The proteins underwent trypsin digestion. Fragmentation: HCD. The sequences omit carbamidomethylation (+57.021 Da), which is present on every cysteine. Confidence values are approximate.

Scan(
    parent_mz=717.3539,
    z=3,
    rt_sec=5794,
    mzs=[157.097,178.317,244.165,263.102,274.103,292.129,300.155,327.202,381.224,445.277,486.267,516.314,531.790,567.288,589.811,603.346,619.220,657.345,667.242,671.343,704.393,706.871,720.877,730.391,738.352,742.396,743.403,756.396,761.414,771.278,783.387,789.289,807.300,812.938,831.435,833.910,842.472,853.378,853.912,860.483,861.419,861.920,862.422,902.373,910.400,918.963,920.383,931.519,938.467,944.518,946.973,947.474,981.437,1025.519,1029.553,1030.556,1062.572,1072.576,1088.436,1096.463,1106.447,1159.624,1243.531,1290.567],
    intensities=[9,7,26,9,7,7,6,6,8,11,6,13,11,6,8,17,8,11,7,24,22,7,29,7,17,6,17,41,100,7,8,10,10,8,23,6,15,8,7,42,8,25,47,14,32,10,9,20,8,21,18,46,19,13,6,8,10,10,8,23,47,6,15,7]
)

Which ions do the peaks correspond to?
- y8, 761.414
- b11, 1106.447
- y9, 860.483
- y7, 704.393
- y10, 931.519
- y8-H2O, 743.403
- y6, 603.346
- y9-H2O, 842.472
- b9-H2O, 902.373
- y5, 516.314
- y4, 445.277
- b8-H2O, 789.289
- b8, 807.300
- b9, 920.383
- b11-H2O, 1088.436
- b6, 619.220
- b3, 274.103
- b13, 1290.567
- internal IAD, 300.155
- y12, 1159.624

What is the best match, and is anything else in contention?
SGETEDSTIADLAVGTSAGQIK (very strong)
Probable second peptide in the scan: ANKDLLDHGTLYVAIFDAGDGNADHPK (4+), giving y2 244.165, y3 381.224, y5 567.288, y7 738.352, y8 853.378, y9 910.400, y10 981.437, y11 1096.463, y12 1243.531